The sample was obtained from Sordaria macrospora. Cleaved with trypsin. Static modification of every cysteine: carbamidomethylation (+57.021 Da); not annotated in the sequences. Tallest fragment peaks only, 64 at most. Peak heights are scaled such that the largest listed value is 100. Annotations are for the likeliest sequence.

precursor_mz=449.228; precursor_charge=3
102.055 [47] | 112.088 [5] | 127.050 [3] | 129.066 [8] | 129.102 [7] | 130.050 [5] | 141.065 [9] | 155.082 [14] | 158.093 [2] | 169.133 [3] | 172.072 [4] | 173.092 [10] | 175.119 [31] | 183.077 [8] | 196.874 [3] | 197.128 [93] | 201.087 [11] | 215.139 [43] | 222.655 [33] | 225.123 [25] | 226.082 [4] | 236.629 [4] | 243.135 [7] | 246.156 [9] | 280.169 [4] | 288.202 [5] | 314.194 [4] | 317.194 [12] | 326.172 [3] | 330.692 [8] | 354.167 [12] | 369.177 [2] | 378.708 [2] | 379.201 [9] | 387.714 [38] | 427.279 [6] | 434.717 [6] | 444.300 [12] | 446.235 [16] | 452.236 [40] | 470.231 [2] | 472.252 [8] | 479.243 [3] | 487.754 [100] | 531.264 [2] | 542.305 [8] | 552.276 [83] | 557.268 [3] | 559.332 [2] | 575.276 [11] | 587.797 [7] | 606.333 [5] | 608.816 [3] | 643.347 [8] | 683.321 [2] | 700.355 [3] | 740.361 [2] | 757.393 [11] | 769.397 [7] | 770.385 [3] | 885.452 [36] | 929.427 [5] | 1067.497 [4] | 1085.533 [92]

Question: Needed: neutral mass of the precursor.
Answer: M = (m/z − 1.00728) × 3 = 1344.662 Da.

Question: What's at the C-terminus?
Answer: R = arginine.

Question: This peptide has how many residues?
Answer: Its length is 11 residues.

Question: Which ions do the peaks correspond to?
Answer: 175.119 is y1 +R, 444.300 is y3 +LR, 222.655 is y3^2, 559.332 is y4 +D, 280.169 is y4^2, 330.692 is y5^2 +T, 387.714 is y6^2 +N, 452.236 is y7^2 +E, 487.754 is y8^2 +A, 552.276 is y9^2 +E, 608.816 is y10^2 +L, 243.135 is b2 +EL, 158.093 is y1-17, 314.194 is y2-17, 427.279 is y3-17, 542.305 is y4-17, 643.347 is y5-17, 757.393 is y6-17, 378.708 is y6-18^2, 379.201 is y6-17^2, 885.452 is y7-18, 479.243 is y8-17^2, 1085.533 is y9-18, 225.123 is b2-18, 354.167 is b3-18, 102.055 is a1, 215.139 is a2, 173.092 is int(EA-28), 183.077 is int(EA-18), 201.087 is int(EA), 112.088 is imm. R-17

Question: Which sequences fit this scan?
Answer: ELEAENTDLRR
How sure: 99%
Also possible: none found

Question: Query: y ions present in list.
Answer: y1, y3, y4, y5, y6, y7, y8, y9 and y10.

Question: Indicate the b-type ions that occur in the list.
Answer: b2.

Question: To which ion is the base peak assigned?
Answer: It is y8^2 at m/z 487.754: the last 8 residues (AENTDLRR), charge 2+.